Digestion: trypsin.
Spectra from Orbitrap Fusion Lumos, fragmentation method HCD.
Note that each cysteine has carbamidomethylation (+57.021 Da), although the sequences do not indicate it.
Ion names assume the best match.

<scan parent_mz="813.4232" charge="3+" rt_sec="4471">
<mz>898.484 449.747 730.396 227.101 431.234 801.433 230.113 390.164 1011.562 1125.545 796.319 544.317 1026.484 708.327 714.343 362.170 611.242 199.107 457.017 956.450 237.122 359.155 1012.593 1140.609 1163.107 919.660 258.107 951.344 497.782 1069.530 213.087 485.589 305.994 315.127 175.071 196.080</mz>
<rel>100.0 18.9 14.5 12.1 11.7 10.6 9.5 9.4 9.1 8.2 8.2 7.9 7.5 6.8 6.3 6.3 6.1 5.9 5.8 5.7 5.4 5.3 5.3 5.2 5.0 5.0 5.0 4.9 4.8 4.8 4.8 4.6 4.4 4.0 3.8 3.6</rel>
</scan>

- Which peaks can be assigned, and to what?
  y_4	431.23
y_5 +L	544.32
y_6 +W	730.40
y_7 +A	801.43
y_8 +P	898.48
y_8++	449.75
y_9 +L	1011.56
y_10 +E	1140.61
b_5	708.33
b_7 +TF	956.45
b_8 +L	1069.53
b_11++ +TQE	714.34
a_2	237.12
internal TQ	230.11
internal QE	258.11
internal TQE	359.16

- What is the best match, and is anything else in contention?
  TYKWETFLTQELPAWLAANR
Est. probability: 99%

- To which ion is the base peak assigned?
  m/z 898.484 is identified as y_8, representing the last 8 residues (PAWLAANR), charge 1+.